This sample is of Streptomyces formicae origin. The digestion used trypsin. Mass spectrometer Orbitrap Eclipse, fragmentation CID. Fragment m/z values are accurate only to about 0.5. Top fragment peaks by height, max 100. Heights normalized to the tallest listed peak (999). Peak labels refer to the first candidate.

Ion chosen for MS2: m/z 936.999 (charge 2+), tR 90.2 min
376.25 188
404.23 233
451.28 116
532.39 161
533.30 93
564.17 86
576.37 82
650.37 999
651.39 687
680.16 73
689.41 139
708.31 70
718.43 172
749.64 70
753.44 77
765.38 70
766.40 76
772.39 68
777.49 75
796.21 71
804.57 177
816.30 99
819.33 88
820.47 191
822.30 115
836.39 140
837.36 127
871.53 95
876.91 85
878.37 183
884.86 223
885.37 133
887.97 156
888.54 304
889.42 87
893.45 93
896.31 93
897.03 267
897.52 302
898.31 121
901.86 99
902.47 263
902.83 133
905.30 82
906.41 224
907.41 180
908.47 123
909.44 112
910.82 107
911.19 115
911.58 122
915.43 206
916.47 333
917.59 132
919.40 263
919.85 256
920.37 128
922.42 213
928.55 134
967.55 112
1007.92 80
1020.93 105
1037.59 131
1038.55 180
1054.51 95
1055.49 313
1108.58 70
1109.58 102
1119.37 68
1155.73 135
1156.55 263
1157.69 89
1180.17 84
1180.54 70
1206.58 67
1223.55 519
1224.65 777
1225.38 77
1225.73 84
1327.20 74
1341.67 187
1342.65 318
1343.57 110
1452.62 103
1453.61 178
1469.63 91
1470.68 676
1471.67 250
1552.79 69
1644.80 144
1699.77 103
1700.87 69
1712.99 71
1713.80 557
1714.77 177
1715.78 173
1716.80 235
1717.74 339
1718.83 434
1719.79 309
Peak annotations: 376.25: a1, 404.23: b1, 532.39: b2, 576.37: y5-17, 650.37: y6, 718.43: b3, 765.38: y7, 819.33: b4 or y8-17, 836.39: y8, 1037.59: b6, 1054.51: y10, 1108.58: b7, 1155.73: y11, 1206.58: b8-17, 1223.55: b8, 1341.67: y12, 1452.62: b11, 1469.63: y13
Candidate peptides:
- [+304.2071]-VQWTFAADGTAVFR [99%]
Modifications: a TMTpro tag on the N-terminus
Backbone bonds with an ion: 8 of 13
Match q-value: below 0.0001
Organism: Streptomyces formicae